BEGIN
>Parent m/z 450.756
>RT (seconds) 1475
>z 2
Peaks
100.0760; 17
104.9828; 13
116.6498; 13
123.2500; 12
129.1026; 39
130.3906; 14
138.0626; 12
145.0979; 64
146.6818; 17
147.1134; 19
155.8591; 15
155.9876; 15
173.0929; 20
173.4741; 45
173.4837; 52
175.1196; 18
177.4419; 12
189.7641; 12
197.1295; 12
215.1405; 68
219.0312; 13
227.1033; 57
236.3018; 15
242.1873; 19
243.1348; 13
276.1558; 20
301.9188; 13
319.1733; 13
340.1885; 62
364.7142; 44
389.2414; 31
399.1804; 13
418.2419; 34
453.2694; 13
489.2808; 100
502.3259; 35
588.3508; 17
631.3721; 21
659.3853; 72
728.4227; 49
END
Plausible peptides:
* ATPELIEK (confidence 99%)
Formula: C40H69N9O14 | Bonds covered: 6 of 7 | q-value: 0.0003 | Organism: Nitratidesulfovibrio vulgaris | Residues whose order the peaks leave open: A1-T2
Labelled peaks: y1 = 147.1134, y2 = 276.1558, y3 = 389.2414, y4 = 502.3259, y5 = 631.3721, y6 = 728.4227, y6^2+ = 364.7142, b2 = 173.0929, y1-H2O = 129.1026, a2 = 145.0979, internal PEL = 340.1885, internal PELI = 453.2694
Likely co-fragmented peptide: EIAVAVGSR/2 at m/z 451.26, with y1 = 175.1196, b2 = 243.1348, y3 = 319.1733, y4 = 418.2419, y5 = 489.2808, y6 = 588.3508, y7 = 659.3853

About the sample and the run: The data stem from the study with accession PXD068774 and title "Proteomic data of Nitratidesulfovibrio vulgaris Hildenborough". The sample analysed here came from Nitratidesulfovibrio vulgaris str. Hildenborough. Recorded for this sample: strain: Hildenborough DSM 644; material: whole cell pellet; treatment: no sulfamethoxazole; dose: 0 µM; medium: hydrogen, acetate, sulfate; time: day 31, late stationary phase; extract: tryptic digest of crude extract. Proteolysis: trypsin. MS/MS on Orbitrap Fusion, fragmentation by HCD.